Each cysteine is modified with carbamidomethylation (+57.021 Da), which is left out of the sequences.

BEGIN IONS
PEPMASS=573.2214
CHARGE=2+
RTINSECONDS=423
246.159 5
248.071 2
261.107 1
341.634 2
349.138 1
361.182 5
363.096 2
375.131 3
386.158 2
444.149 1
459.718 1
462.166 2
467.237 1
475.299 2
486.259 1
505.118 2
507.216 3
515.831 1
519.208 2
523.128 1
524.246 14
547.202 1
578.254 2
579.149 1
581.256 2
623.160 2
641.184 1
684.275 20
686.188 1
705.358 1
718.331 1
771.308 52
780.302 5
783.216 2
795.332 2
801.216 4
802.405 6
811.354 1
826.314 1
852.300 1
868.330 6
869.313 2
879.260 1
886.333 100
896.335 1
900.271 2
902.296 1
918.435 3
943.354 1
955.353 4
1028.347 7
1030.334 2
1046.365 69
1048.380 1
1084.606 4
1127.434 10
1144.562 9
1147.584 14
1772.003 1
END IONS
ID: VCDSCYDAR
Posterior probability: 99%
Elemental formula: C44H68N14O18S2; Monoisotopic mass: 1144.4277 Da; Cleavages seen: 7 of 8; Residues the ladder does not order: A8-R9
Annotation:
- y2, 246.159
- internal-SC, 248.071
- y3, 361.182
- internal-CDS, 363.096
- b3, 375.131
- y6²⁺, 386.158
- b4, 462.166
- y4-NH3, 507.216
- internal-CDSC, 523.128
- y4, 524.246
- y5, 684.275
- y6, 771.308
- y7-H2O, 868.330
- y7-NH3, 869.313
- y7, 886.333
- y8-H2O, 1028.347
- y8, 1046.365

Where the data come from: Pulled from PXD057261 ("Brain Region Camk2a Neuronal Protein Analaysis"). Sample species: Mus musculus. Conditions of this sample: extract: BONCAT-labelled protein enrichment (DBCO beads). Proteolysis was carried out with trypsin. Recorded on timsTOF Pro.